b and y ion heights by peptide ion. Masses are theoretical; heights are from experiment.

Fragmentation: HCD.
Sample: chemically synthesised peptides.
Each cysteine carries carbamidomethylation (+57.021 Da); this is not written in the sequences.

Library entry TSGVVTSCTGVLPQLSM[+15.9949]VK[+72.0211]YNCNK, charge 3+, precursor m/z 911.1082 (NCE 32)
345.177 (Intensität 1.000) b4
147.113 (Intensität 0.866) y1
246.108 (Intensität 0.818) b3
261.156 (Intensität 0.810) y2
189.087 (Intensität 0.332) b2
672.818 (Intensität 0.205) y10++
1344.629 (Intensität 0.193) y10
841.916 (Intensität 0.183) y13++
545.293 (Intensität 0.124) b6
632.325 (Intensität 0.084) b7
1387.689 (Intensität 0.062) b14
131.081 (Intensität 0.046) y2++
893.403 (Intensität 0.036) b9
1259.630 (Intensität 0.035) b13

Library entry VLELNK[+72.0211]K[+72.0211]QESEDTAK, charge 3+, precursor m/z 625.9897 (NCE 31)
213.160 (Intensität 1.000) b2
650.299 (Intensität 0.994) y6
779.342 (Intensität 0.819) y7
342.202 (Intensität 0.690) b3
907.400 (Intensität 0.599) y8
769.445 (Intensität 0.473) b6
147.113 (Intensität 0.391) y1
218.150 (Intensität 0.340) y2
434.225 (Intensität 0.317) y4
319.198 (Intensität 0.306) y3
563.267 (Intensität 0.260) y5
1107.516 (Intensität 0.203) y9
654.320 (Intensität 0.140) y10++
569.329 (Intensität 0.117) b5
711.341 (Intensität 0.097) y11++
554.262 (Intensität 0.093) y9++
455.286 (Intensität 0.082) b4
385.226 (Intensität 0.046) b6++
1307.633 (Intensität 0.045) y10
832.405 (Intensität 0.035) y13++
969.562 (Intensität 0.034) b7
390.175 (Intensität 0.030) y7++
485.284 (Intensität 0.026) b7++
454.204 (Intensität 0.016) y8++
282.137 (Intensität 0.011) y5++
1421.675 (Intensität 0.009) y11
325.653 (Intensität 0.009) y6++
1226.663 (Intensität 0.004) b9

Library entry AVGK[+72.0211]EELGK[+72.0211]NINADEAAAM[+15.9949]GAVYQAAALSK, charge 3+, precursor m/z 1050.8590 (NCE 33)
1078.589 (Intensität 1.000) y11
851.462 (Intensität 0.837) y8
1296.662 (Intensität 0.495) y13
799.420 (Intensität 0.491) b7
950.531 (Intensität 0.480) y9
234.145 (Intensität 0.464) y2
1225.625 (Intensität 0.443) y12
1367.699 (Intensität 0.394) y14
1283.684 (Intensität 0.348) b11
428.250 (Intensität 0.326) b4
1170.600 (Intensität 0.300) b10
418.266 (Intensität 0.291) y4
560.340 (Intensität 0.284) y6
1297.642 (Intensität 0.242) y25++
686.336 (Intensität 0.227) b6
228.134 (Intensität 0.225) b3
347.229 (Intensität 0.221) y3
557.293 (Intensität 0.220) b5
147.113 (Intensität 0.218) y1
1056.557 (Intensität 0.215) b9
1468.764 (Intensität 0.214) b13
734.886 (Intensität 0.203) b13++
489.303 (Intensität 0.183) y5
856.441 (Intensität 0.171) b8
688.399 (Intensität 0.128) y7
171.113 (Intensität 0.097) b2

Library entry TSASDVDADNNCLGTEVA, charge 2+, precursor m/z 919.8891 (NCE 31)
189.123 (Intensität 1.000) y2
561.251 (Intensität 0.667) b6
462.183 (Intensität 0.597) b5
1250.459 (Intensität 0.342) b12
189.087 (Intensität 0.314) b2
676.278 (Intensität 0.306) b7
749.350 (Intensität 0.257) y7
862.342 (Intensität 0.232) b9
318.166 (Intensität 0.226) y3
419.214 (Intensität 0.203) y4
347.156 (Intensität 0.203) b4
260.124 (Intensität 0.183) b3
1650.655 (Intensität 0.132) b16
747.316 (Intensität 0.125) b8
1363.543 (Intensität 0.101) b13
1090.428 (Intensität 0.096) b11
976.385 (Intensität 0.078) b10
476.235 (Intensität 0.078) y5
1278.527 (Intensität 0.036) y12
863.393 (Intensität 0.025) y8
1092.463 (Intensität 0.022) y10
977.436 (Intensität 0.016) y9

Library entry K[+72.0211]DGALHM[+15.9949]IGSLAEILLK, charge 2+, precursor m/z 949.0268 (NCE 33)
147.113 (Intensität 1.000) y1
260.197 (Intensität 0.906) y2
706.348 (Intensität 0.781) b13++
373.281 (Intensität 0.767) y3
694.352 (Intensität 0.738) b6
1411.689 (Intensität 0.662) b13
373.172 (Intensität 0.452) b3
943.582 (Intensität 0.429) y9
486.365 (Intensität 0.424) y4
641.827 (Intensität 0.419) b12++
316.150 (Intensität 0.350) b2
444.209 (Intensität 0.347) b4
606.308 (Intensität 0.308) b11++
954.471 (Intensität 0.299) b8
1056.666 (Intensität 0.290) y10
1282.646 (Intensität 0.288) b12
1098.525 (Intensität 0.274) b10
1524.773 (Intensität 0.265) b14
841.387 (Intensität 0.238) b7
549.766 (Intensität 0.236) b10++
670.884 (Intensität 0.233) y12++
1211.609 (Intensität 0.224) b11
1011.493 (Intensität 0.158) b9
506.250 (Intensität 0.156) b9++
791.455 (Intensität 0.137) y15++
1203.702 (Intensität 0.134) y11
615.408 (Intensität 0.100) y5

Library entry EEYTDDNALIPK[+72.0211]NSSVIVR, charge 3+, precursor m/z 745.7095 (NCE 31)
1071.616 (Intensität 1.000) y9
536.311 (Intensität 0.648) y9++
938.337 (Intensität 0.254) b8
175.119 (Intensität 0.229) y1
774.447 (Intensität 0.198) y7
660.404 (Intensität 0.125) y6
974.563 (Intensität 0.078) y8
592.854 (Intensität 0.062) y10++
274.187 (Intensität 0.056) y2
867.300 (Intensität 0.054) b7
259.092 (Intensität 0.047) b2
387.271 (Intensität 0.047) y3
573.372 (Intensität 0.039) y5
1184.700 (Intensität 0.038) y10
1051.422 (Intensität 0.034) b9
1164.505 (Intensität 0.026) b10
487.785 (Intensität 0.019) y8++
753.257 (Intensität 0.019) b6
486.340 (Intensität 0.016) y4
638.230 (Intensität 0.016) b5
684.914 (Intensität 0.015) y12++
831.878 (Intensität 0.015) b14++
981.471 (Intensität 0.013) b17++
907.486 (Intensität 0.009) y16++
1261.558 (Intensität 0.007) b11
523.203 (Intensität 0.006) b4
422.156 (Intensität 0.004) b3
194.139 (Intensität 0.002) y3++
799.449 (Intensität 0.001) y14++

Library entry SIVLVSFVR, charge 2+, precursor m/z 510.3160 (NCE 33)
819.509 (Intensität 1.000) y7
720.440 (Intensität 0.856) y6
607.356 (Intensität 0.853) y5
201.123 (Intensität 0.740) b2
175.119 (Intensität 0.472) y1
508.288 (Intensität 0.450) y4
300.192 (Intensität 0.391) b3
421.256 (Intensität 0.066) y3
413.276 (Intensität 0.060) b4
274.187 (Intensität 0.045) y2

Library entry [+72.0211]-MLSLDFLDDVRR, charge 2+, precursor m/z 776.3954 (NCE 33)
460.751 (Intensität 1.000) y7++
175.119 (Intensität 0.378) y1
317.153 (Intensität 0.369) b2
545.315 (Intensität 0.256) y4
430.288 (Intensität 0.242) y3
404.185 (Intensität 0.188) b3
618.323 (Intensität 0.140) y10++
204.069 (Intensität 0.134) b1
632.296 (Intensität 0.107) b5
1035.522 (Intensität 0.091) y8
674.865 (Intensität 0.090) y11++
1377.672 (Intensität 0.078) b11
518.265 (Intensität 0.077) y8++
574.807 (Intensität 0.070) y9++
1235.638 (Intensität 0.066) y10
660.342 (Intensität 0.066) y5
773.426 (Intensität 0.049) y6
920.495 (Intensität 0.046) y7
517.269 (Intensität 0.042) b4
1148.606 (Intensität 0.034) y9
779.364 (Intensität 0.031) b6
387.217 (Intensität 0.017) y6++
331.220 (Intensität 0.015) y2
1348.722 (Intensität 0.014) y11

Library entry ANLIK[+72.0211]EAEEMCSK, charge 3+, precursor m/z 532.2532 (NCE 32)
186.087 (Intensität 1.000) b2
299.171 (Intensität 0.781) b3
612.372 (Intensität 0.701) b5
147.113 (Intensität 0.601) y1
234.145 (Intensität 0.461) y2
412.255 (Intensität 0.229) b4
741.414 (Intensität 0.131) b6
371.211 (Intensität 0.125) b6++
812.451 (Intensität 0.073) b7
306.689 (Intensität 0.048) b5++
394.175 (Intensität 0.039) y3
762.358 (Intensität 0.038) y12++
1070.536 (Intensität 0.011) b9
592.252 (Intensität 0.009) y9++
1296.581 (Intensität 0.008) y10
601.292 (Intensität 0.005) b10++

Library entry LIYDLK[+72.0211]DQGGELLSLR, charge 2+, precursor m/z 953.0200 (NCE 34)
1087.574 (Intensität 1.000) y10
1287.690 (Intensität 0.671) y11
972.547 (Intensität 0.625) y9
844.489 (Intensität 0.516) y8
227.175 (Intensität 0.503) b2
375.235 (Intensität 0.353) y3
1515.801 (Intensität 0.295) y13
505.266 (Intensität 0.283) b4
175.119 (Intensität 0.271) y1
1400.774 (Intensität 0.226) y12
601.403 (Intensität 0.182) y5
1678.865 (Intensität 0.174) y14
488.319 (Intensität 0.164) y4
787.467 (Intensität 0.164) y7
288.203 (Intensität 0.116) y2
730.446 (Intensität 0.045) y6
390.239 (Intensität 0.040) b3
618.350 (Intensität 0.031) b5
644.349 (Intensität 0.019) y11++
933.493 (Intensität 0.019) b7
818.466 (Intensität 0.017) b6

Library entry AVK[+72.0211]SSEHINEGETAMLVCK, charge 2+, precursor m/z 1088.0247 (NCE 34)
811.394 (Intensität 1.000) b7
924.479 (Intensität 0.917) b8
371.229 (Intensität 0.805) b3
1038.521 (Intensität 0.598) b9
1167.564 (Intensität 0.554) b10
1656.753 (Intensität 0.495) b15
1353.628 (Intensität 0.493) b12
677.318 (Intensität 0.462) b12++
147.113 (Intensität 0.379) y1
1525.713 (Intensität 0.357) b14
763.360 (Intensität 0.297) b14++
1454.676 (Intensität 0.277) b13
727.842 (Intensität 0.258) b13++
612.796 (Intensität 0.196) b11++
1224.585 (Intensität 0.187) b11
584.286 (Intensität 0.163) b10++
171.113 (Intensität 0.118) b2

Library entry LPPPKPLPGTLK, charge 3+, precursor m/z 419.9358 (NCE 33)
515.319 (Intensität 1.000) y5
725.456 (Intensität 0.741) y7
524.332 (Intensität 0.600) y10++
147.113 (Intensität 0.282) y1
950.603 (Intensität 0.256) y9
211.144 (Intensität 0.209) b2
533.345 (Intensität 0.189) b5
260.197 (Intensität 0.155) y2
258.163 (Intensität 0.133) y5++
853.551 (Intensität 0.113) y8
418.266 (Intensität 0.111) y4
361.245 (Intensität 0.095) y3
315.702 (Intensität 0.083) b6++
427.279 (Intensität 0.081) y8++
628.403 (Intensität 0.067) y6
267.176 (Intensität 0.064) b5++
475.805 (Intensität 0.062) y9++
630.397 (Intensität 0.048) b6
1047.656 (Intensität 0.032) y10
572.858 (Intensität 0.032) y11++
308.197 (Intensität 0.025) b3
363.231 (Intensität 0.020) y7++

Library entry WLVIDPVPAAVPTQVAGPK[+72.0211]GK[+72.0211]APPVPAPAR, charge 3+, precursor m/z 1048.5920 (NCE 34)
804.473 (Intensität 1.000) y8
511.299 (Intensität 0.581) y5
1486.838 (Intensität 0.422) y14
175.119 (Intensität 0.396) y1
875.510 (Intensität 0.305) y9
300.171 (Intensität 0.300) b2
1132.647 (Intensität 0.272) y11
402.740 (Intensität 0.266) y8++
1557.875 (Intensität 0.260) y15
1487.826 (Intensität 0.190) b14
399.239 (Intensität 0.186) b3
1429.816 (Intensität 0.160) y13
343.209 (Intensität 0.145) y3
627.350 (Intensität 0.111) b5
1075.626 (Intensität 0.109) y10
1161.667 (Intensität 0.108) b11
707.420 (Intensität 0.096) y7
354.214 (Intensität 0.067) y7++

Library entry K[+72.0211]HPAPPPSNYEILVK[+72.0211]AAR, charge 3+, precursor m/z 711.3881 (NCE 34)
729.462 (Intensität 1.000) y6
616.378 (Intensität 0.712) y5
842.546 (Intensität 0.686) y7
175.119 (Intensität 0.610) y1
246.156 (Intensität 0.577) y2
517.309 (Intensität 0.502) y4
998.505 (Intensität 0.490) b9
506.272 (Intensität 0.474) b4
971.588 (Intensität 0.447) y8
338.182 (Intensität 0.402) b2
603.325 (Intensität 0.353) b5
581.288 (Intensität 0.254) b10++
350.692 (Intensität 0.244) b6++
317.193 (Intensität 0.212) y3
302.166 (Intensität 0.207) b5++
645.809 (Intensität 0.205) b11++
1134.652 (Intensität 0.168) y9
700.378 (Intensität 0.166) b6
1290.611 (Intensität 0.142) b11
884.462 (Intensität 0.133) b8
499.756 (Intensität 0.127) b9++
1432.779 (Intensität 0.073) y12
1335.727 (Intensität 0.070) y11
365.235 (Intensität 0.052) y6++
765.420 (Intensität 0.048) y13++
1161.569 (Intensität 0.046) b10
308.692 (Intensität 0.045) y5++
1248.695 (Intensität 0.043) y10
435.235 (Intensität 0.038) b3